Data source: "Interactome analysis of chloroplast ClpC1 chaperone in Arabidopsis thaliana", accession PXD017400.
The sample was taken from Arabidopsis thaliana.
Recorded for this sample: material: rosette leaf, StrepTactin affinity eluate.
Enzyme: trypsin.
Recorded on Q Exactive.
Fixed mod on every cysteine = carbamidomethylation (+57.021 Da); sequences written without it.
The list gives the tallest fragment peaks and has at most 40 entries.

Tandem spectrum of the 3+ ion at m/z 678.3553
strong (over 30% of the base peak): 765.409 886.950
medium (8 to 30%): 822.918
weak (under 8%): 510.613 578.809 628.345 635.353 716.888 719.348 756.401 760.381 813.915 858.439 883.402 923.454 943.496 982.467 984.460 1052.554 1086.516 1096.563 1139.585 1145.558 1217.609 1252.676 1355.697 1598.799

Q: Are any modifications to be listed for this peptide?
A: None to report.

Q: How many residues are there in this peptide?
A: The peptide has 18 residues.

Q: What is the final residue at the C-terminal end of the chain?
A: It is arginine (R).

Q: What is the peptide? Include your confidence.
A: FLGADPYLSGEVRPIQDR (99%)

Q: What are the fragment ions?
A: 765.409 = y13++; 886.950 = y16++; 822.918 = y14++; 943.496 = y17++; 1139.585 = y10-NH3; 858.439 = y15++; 756.401 = y13-H2O++; 716.888 = y12++; 635.353 = y11++; 578.809 = y10++; 1252.676 = y11-NH3; 628.345 = y5; 813.915 = y14-H2O++; 1052.554 = y9-NH3

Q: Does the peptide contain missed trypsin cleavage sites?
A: None present.